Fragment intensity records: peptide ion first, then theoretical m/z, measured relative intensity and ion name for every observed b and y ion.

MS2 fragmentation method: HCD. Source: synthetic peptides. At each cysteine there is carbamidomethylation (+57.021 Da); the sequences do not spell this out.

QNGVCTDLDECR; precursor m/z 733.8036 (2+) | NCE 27
175.119 / 60 "y1"
243.109 / 150 "b2"
300.130 / 130 "b3"
335.150 / 140 "y2"
399.199 / 200 "b4"
464.192 / 210 "y3"
534.708 / 230 "y8^2+"
559.229 / 30 "b5"
579.219 / 280 "y4"
584.242 / 10 "y9^2+"
669.774 / 10 "y11^2+"
692.303 / 250 "y5"
775.304 / 10 "b7"
807.330 / 370 "y6"
888.388 / 10 "b8"
908.378 / 560 "y7"
1068.408 / 1000 "y8"
1167.477 / 100 "y9"
1224.498 / 330 "y10"
1338.541 / 40 "y11"

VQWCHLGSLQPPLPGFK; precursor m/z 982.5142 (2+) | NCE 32
147.113 / 40 "y1"
228.134 / 200 "b2"
294.181 / 90 "y2"
351.203 / 80 "y3"
414.214 / 60 "b3"
448.255 / 1000 "y4"
561.340 / 40 "y5"
574.244 / 40 "b4"
605.295 / 20 "b10^2+"
658.392 / 80 "y6"
695.896 / 40 "y13^2+"
711.303 / 130 "b5"
755.445 / 850 "y7"
824.387 / 180 "b6"
868.951 / 20 "y15^2+"
881.409 / 50 "b7"
968.441 / 80 "b8"
996.588 / 30 "y9"
1081.525 / 80 "b9"
1083.620 / 20 "y10"
1140.641 / 200 "y11"
1209.583 / 360 "b10"
1253.725 / 80 "y12"
1390.784 / 60 "y13"
1516.773 / 50 "b13"
1736.894 / 20 "y15"

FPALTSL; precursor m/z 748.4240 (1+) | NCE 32
219.134 / 130 "y2"
245.128 / 490 "b2"
316.166 / 1000 "b3"
320.182 / 60 "y3"
429.250 / 370 "b4"
433.266 / 50 "y4"
530.297 / 190 "b5"
601.356 / 220 "y6"
617.329 / 60 "b6"

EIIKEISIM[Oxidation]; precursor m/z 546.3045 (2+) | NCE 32
166.053 / 1000 "y1"
243.134 / 90 "b2"
279.137 / 110 "y2"
356.218 / 20 "b3"
366.169 / 30 "y3"
425.241 / 20 "y7^2+"
479.253 / 10 "y4"
484.313 / 40 "b4"
613.356 / 80 "b5"
726.440 / 50 "b6"
736.391 / 70 "y6"
813.472 / 80 "b7"
849.475 / 100 "y7"
926.556 / 30 "b8"

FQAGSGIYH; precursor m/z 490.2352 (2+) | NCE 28
156.077 / 230 "y1"
276.134 / 480 "b2"
319.140 / 310 "y2"
347.171 / 80 "b3"
416.701 / 40 "y8^2+"
432.224 / 20 "y3"
489.246 / 90 "y4"
576.278 / 50 "y5"
633.299 / 260 "y6"
704.336 / 1000 "y7"
832.395 / 30 "y8"

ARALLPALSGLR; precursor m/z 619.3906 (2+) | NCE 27
175.119 / 400 "y1"
228.146 / 380 "b2"
299.183 / 50 "b3"
403.766 / 40 "b8^2+"
412.267 / 50 "b4"
525.351 / 330 "b5"
693.441 / 70 "b7"
713.430 / 1000 "y7"
806.525 / 220 "b8"
826.515 / 240 "y8"
893.557 / 130 "b9"
939.599 / 230 "y9"
950.578 / 230 "b10"
1010.636 / 830 "y10"
1063.662 / 300 "b11"

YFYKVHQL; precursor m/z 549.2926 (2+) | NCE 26
132.102 / 20 "y1"
260.160 / 140 "y2"
311.139 / 440 "b2"
394.227 / 160 "y6^2+"
397.219 / 180 "y3"
419.716 / 30 "b6^2+"
467.761 / 280 "y7^2+"
474.202 / 40 "b3"
483.745 / 340 "b7^2+"
496.288 / 130 "y4"
602.297 / 20 "b4"
624.383 / 210 "y5"
701.366 / 70 "b5"
787.446 / 1000 "y6"
838.425 / 330 "b6"
934.515 / 160 "y7"

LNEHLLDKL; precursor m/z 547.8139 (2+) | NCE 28
132.102 / 625 "y1"
228.134 / 250 "b2"
260.197 / 297 "y2"
369.729 / 78 "y6^2+"
375.224 / 234 "y3"
434.250 / 156 "y7^2+"
482.267 / 375 "b8^2+"
488.308 / 234 "y4"
491.272 / 1000 "y8^2+"
494.236 / 250 "b4"
601.392 / 125 "y5"
607.320 / 453 "b5"
720.404 / 328 "b6"
738.451 / 281 "y6"
835.431 / 797 "b7"
867.493 / 359 "y7"
981.536 / 359 "y8"

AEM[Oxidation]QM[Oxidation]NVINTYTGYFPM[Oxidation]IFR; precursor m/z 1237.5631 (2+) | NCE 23
175.119 / 133 "y1"
322.187 / 133 "y2"
435.271 / 33 "y3"
623.216 / 100 "b5"
679.360 / 1000 "y5"
737.259 / 67 "b6"
826.428 / 633 "y6"
836.328 / 400 "b7"
949.412 / 367 "b8"
989.491 / 67 "y7"
1046.513 / 267 "y8"
1063.455 / 100 "b9"
1064.005 / 33 "y17^2+"
1137.523 / 100 "y18^2+"
1147.560 / 300 "y9"
1164.502 / 133 "b10"
1310.624 / 200 "y10"
1327.566 / 67 "b11"
1411.672 / 100 "y11"
1428.613 / 67 "b12"
1525.714 / 233 "y12"
1638.798 / 133 "y13"
1648.698 / 67 "b14"
1795.767 / 67 "b15"